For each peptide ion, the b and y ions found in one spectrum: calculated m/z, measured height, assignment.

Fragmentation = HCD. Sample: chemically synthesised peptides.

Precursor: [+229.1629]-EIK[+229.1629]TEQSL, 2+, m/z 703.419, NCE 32
132.102 <0.020> = y1
219.134 <0.020> = y2
347.193 <0.040> = y3
359.213 <0.240> = b1
465.805 <0.130> = b4(2+)
472.297 <0.120> = b2
530.326 <0.800> = b5(2+)
594.355 <1.000> = b6(2+)
637.871 <0.730> = b7(2+)
829.555 <0.040> = b3
934.541 <0.140> = y6
1047.625 <0.170> = y7
1059.645 <0.070> = b5
1187.704 <0.020> = b6

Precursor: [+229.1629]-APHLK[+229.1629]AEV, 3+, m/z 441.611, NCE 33
118.086 <0.023> = y1
268.163 <1.000> = b3(2+)
301.207 <0.318> = b1
324.705 <0.205> = b4(2+)
398.260 <0.375> = b2
463.287 <0.023> = y6(2+)
503.334 <0.159> = b5(2+)
511.813 <0.068> = y7(2+)
535.319 <0.534> = b3
538.853 <0.045> = b6(2+)
603.374 <0.045> = b7(2+)
648.403 <0.011> = b4
675.424 <0.284> = y4
788.508 <0.182> = y5

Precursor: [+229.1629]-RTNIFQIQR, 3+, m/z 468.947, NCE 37
175.119 <0.530> = y1
193.639 <0.060> = b1(2+)
244.163 <0.020> = b2(2+)
301.185 <0.200> = b3(2+)
303.178 <0.140> = y2
357.727 <0.110> = b4(2+)
416.262 <0.300> = y3
431.261 <0.340> = b5(2+)
495.290 <1.000> = b6(2+)
544.320 <0.540> = y4
551.832 <0.130> = b7(2+)
601.362 <0.100> = b3
615.861 <0.120> = b8(2+)
691.389 <0.690> = y5
714.446 <0.090> = b4
804.473 <0.110> = y6
861.514 <0.160> = b5
918.516 <0.080> = y7
989.573 <0.170> = b6
1019.563 <0.090> = y8

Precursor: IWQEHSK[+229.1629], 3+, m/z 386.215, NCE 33
300.171 <0.050> = b2
300.687 <0.480> = y3(2+)
365.208 <0.190> = y4(2+)
376.276 <0.400> = y1
429.238 <0.120> = y5(2+)
463.308 <1.000> = y2
522.277 <0.610> = y6(2+)
600.367 <0.480> = y3
729.409 <0.370> = y4
857.468 <0.040> = y5

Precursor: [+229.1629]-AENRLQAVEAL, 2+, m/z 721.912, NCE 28
132.102 <0.050> = y1
203.139 <0.070> = y2
301.207 <0.070> = b1
332.182 <0.040> = y3
407.243 <0.030> = b5(2+)
430.250 <0.130> = b2
431.250 <0.030> = y4
471.272 <0.100> = b6(2+)
502.287 <0.010> = y5
506.790 <0.100> = b7(2+)
507.291 <0.050> = y9(2+)
544.293 <0.020> = b3
556.325 <0.260> = b8(2+)
620.846 <1.000> = b9(2+)
630.346 <0.020> = y6
656.365 <0.690> = b10(2+)
700.394 <0.060> = b4
813.478 <0.010> = b5
941.537 <0.020> = b6
1012.574 <0.020> = b7
1013.574 <0.060> = y9
1111.642 <0.040> = b8
1240.685 <0.020> = b9

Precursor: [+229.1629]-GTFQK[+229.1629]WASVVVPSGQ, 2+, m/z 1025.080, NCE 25
204.098 <0.020> = y2
291.130 <0.010> = y3
388.183 <0.450> = y4
487.251 <0.080> = y5
586.320 <0.010> = y6
639.374 <0.020> = b7(2+)
682.890 <0.030> = b8(2+)
732.424 <0.110> = b9(2+)
781.958 <0.370> = b10(2+)
831.493 <1.000> = b11(2+)
923.535 <0.030> = b13(2+)
952.046 <0.030> = b14(2+)
1277.741 <0.010> = b7
1463.841 <0.020> = b9
1562.910 <0.030> = b10
1661.978 <0.070> = b11

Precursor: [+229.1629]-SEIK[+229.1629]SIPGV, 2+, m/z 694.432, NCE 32
272.160 <0.240> = y3
317.202 <0.020> = b1
446.245 <0.030> = b2
458.797 <0.050> = b4(2+)
502.313 <0.250> = b5(2+)
558.855 <1.000> = b6(2+)
607.381 <0.020> = b7(2+)
635.892 <0.040> = b8(2+)
1003.619 <0.020> = b5
1116.703 <0.030> = b6

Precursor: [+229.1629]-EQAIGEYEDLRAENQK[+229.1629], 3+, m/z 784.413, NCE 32
359.213 <0.070> = b1
376.276 <0.040> = y1
487.271 <0.060> = b2
487.783 <0.010> = y6(2+)
504.334 <0.020> = y2
544.325 <1.000> = y7(2+)
558.308 <0.080> = b3
601.838 <0.060> = y8(2+)
618.377 <0.060> = y3
671.393 <0.090> = b4
728.414 <0.030> = b5
747.420 <0.030> = y4
747.891 <0.070> = y10(2+)
767.391 <0.040> = b11(2+)
812.412 <0.010> = y11(2+)
818.457 <0.060> = y5
840.923 <0.080> = y12(2+)
857.457 <0.080> = b6
867.431 <0.030> = b13(2+)
897.465 <0.040> = y13(2+)
932.984 <0.050> = y14(2+)
988.482 <0.030> = b15(2+)
997.013 <0.050> = y15(2+)
1020.520 <0.020> = b7
1087.642 <0.010> = y7
1149.562 <0.030> = b8
1264.589 <0.210> = b9

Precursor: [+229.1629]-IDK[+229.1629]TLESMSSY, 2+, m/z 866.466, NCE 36
182.081 <0.130> = y1
269.113 <0.110> = y2
343.254 <0.130> = b1
356.145 <0.030> = y3
458.281 <0.420> = b2
515.339 <0.240> = b5(2+)
579.860 <0.880> = b6(2+)
623.376 <1.000> = b7(2+)
688.897 <0.430> = b8(2+)
732.413 <0.420> = b9(2+)
775.929 <0.160> = b10(2+)
815.539 <0.060> = b3
916.587 <0.080> = b4
1029.671 <0.070> = b5
1158.714 <0.150> = b6
1245.745 <0.080> = b7
1274.650 <0.130> = y9
1376.786 <0.040> = b8
1389.677 <0.070> = y10
1463.818 <0.030> = b9

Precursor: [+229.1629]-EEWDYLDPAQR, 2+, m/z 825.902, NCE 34
175.119 <0.080> = y1
359.213 <0.070> = b1
471.267 <1.000> = y4
488.255 <0.090> = b2
674.335 <0.030> = b3
789.362 <0.170> = b4
862.442 <0.040> = y7
952.425 <0.040> = b5
1065.509 <0.020> = b6
1163.548 <0.010> = y9
1180.536 <0.190> = b7

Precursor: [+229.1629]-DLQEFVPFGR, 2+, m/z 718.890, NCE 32
175.119 <0.280> = y1
232.140 <0.070> = y2
345.197 <0.570> = b1
379.209 <0.030> = y3
458.281 <0.220> = b2
476.262 <0.600> = y4
575.330 <0.120> = y5
586.340 <0.260> = b3
715.382 <0.620> = b4
722.398 <0.370> = y6
851.441 <0.200> = y7
862.451 <0.820> = b5
961.519 <1.000> = b6
979.500 <0.250> = y8
1092.584 <0.540> = y9
1205.640 <0.050> = b8
1262.662 <0.090> = b9

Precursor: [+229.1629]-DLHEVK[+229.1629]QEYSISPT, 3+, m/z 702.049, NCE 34
120.066 <0.020> = y1
217.118 <1.000> = y2
298.174 <0.160> = b3(2+)
304.150 <0.160> = y3
345.197 <0.230> = b1
362.695 <0.240> = b4(2+)
412.229 <0.050> = b5(2+)
458.281 <0.150> = b2
590.858 <0.170> = b6(2+)
595.340 <0.110> = b3
654.887 <0.090> = b7(2+)
719.409 <0.210> = b8(2+)
724.383 <0.070> = b4
800.940 <0.140> = b9(2+)
823.451 <0.040> = b5
844.456 <0.200> = b10(2+)
900.998 <0.040> = b11(2+)
944.514 <0.050> = b12(2+)